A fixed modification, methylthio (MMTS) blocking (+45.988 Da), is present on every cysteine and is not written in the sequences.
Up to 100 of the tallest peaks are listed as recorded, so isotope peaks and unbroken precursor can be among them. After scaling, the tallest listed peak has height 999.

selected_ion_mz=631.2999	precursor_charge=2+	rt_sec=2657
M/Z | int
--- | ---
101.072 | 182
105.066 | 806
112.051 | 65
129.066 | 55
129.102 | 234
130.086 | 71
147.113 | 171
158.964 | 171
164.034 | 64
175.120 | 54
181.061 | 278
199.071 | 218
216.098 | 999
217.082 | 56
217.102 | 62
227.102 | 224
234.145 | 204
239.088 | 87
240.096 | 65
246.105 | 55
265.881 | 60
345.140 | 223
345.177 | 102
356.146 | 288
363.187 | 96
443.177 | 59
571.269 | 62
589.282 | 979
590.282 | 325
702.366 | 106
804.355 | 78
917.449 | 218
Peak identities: b2 216.098, y5 589.282, y5 13C 590.282, int(PEE) 356.146, y1-H2O 129.102, int(PE) 227.102, b3 345.140, y8 917.449, b2-NH3 199.071, y2 234.145, imm Q 101.072, y1 147.113, y6 702.366, y3-H2O 345.177, y3 363.187, y1-NH3 130.086, b2 13C 217.102, y5-H2O 571.269, int(PEES) 443.177, int(ES) 217.082
Candidate: SQESQLPEESK
Probability: 99%
Mods: none
Calculated monoisotopic mass: 1260.5834 Da
Error: +1.5 ppm
Intensity explained: 73%
Protein match: Ubiquitin carboxyl-terminal hydrolase BAP1 (BAP1, Q92560)
Residues: 276-286
Precursor neutral mass: 1260.585 Da
Residues whose order the peaks leave open: S1-Q2, S4-Q5, P7-E8

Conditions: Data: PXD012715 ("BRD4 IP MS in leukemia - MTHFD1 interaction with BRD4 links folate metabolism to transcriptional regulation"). Source organism: Homo sapiens. Experimental condition: material: nuclear extract of leukemia cells; treatment: anti-BRD4 pull-down; extract: BRD4 immunopurification, on-bead digest. Digest: trypsin. Tandem mass spectra were obtained on Q Exactive by means of HCD fragmentation.